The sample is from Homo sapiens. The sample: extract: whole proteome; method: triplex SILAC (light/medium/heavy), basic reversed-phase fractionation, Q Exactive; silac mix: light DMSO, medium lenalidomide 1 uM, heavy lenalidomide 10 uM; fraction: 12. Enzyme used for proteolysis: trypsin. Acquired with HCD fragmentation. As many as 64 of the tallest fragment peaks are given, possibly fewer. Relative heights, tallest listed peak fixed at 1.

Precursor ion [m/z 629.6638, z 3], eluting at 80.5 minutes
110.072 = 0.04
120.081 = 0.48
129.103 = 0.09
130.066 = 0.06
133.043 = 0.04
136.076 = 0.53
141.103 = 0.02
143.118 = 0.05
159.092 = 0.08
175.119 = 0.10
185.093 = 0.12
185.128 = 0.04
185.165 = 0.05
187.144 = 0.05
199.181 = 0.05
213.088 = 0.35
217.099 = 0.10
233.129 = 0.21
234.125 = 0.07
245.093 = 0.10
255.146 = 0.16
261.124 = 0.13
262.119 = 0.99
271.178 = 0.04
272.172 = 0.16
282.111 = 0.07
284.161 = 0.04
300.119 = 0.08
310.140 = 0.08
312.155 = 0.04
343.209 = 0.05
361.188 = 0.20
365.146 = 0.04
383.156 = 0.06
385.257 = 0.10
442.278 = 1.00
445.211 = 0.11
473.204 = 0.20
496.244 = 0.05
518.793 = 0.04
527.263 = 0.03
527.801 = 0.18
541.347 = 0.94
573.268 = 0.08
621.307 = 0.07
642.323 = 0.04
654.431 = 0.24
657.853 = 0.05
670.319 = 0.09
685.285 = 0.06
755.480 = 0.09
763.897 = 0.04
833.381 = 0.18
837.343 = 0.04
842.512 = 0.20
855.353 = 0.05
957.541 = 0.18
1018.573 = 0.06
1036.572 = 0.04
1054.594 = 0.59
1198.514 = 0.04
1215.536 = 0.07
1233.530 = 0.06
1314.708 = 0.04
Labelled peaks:
120.081	immonium F
136.076	immonium Y
175.119	y1
185.093	internal PD-CO
213.088	internal PD
233.129	internal PY-CO
234.125	a2
245.093	b2-NH3
255.146	y2-NH3
261.124	internal PY
262.119	b2
271.178	y5²⁺
272.172	y2
282.111	internal PDS-H2O
300.119	internal PDS
310.140	internal PDP
312.155	internal VPD
361.188	b3
385.257	y3
442.278	y4
473.204	internal PDPY
518.793	y10-H2O²⁺
527.801	y10²⁺
541.347	y5
573.268	b5
642.323	a6
654.431	y6
657.853	y12²⁺
670.319	b6
685.285	internal PDPYPD
755.480	y7
763.897	y14²⁺
833.381	b7
842.512	y8
957.541	y9
1036.572	y10-H2O
1054.594	y10
1215.536	b11-H2O
1314.708	y12
Peptide candidates: {"FNVPDPYPDSTLVGLPR": "very strong"}
PTMs: none; Calculated monoisotopic mass: 1885.9574 Da; Precursor error: +6.4 ppm; Share of listed intensity explained: 86%; Cleavages seen: 14 of 16; Taxon: Homo sapiens; Order not shown by the fragments: F1-N2, P4-D5